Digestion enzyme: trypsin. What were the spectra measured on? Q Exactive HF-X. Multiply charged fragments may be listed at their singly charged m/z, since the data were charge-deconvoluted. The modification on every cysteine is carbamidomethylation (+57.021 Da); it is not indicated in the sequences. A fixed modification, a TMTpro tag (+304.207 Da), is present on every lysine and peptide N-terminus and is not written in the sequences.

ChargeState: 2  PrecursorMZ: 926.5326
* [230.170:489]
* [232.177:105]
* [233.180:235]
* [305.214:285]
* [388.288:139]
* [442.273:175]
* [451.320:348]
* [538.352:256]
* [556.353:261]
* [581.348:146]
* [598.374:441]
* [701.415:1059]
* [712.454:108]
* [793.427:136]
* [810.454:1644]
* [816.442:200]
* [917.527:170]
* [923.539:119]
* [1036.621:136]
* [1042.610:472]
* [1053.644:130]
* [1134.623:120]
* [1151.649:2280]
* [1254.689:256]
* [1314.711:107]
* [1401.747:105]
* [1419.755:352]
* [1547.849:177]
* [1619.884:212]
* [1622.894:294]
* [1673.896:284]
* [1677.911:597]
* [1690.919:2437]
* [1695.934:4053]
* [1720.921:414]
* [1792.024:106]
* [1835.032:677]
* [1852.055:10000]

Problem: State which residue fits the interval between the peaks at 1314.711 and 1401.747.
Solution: The two peaks differ by 87.036; this matches serine (S), residue mass 87.032.

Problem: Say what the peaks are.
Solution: 451.320 [y1], 538.352 [y2], 701.415 [y3], 816.442 [y4], 1042.610 [y6], 1254.689 [y8], 442.273 [b1], 598.374 [b2], 810.454 [b4], 923.539 [b5], 1036.621 [b6], 1151.649 [b7], 1314.711 [b8], 1401.747 [b9], 581.348 [b2-NH3], 793.427 [b4-NH3], 1134.623 [b7-NH3], 917.527 [precursor-H2O²⁺], 1852.055 [precursor], 305.214 [cleaved tag]

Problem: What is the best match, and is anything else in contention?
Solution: HRPDLIDYSK (confidence 99%)

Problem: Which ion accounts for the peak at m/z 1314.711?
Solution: m/z 1314.711: b8, the first 8 residues (HRPDLIDY), charge 1+.

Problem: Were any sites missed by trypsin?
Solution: No missed sites.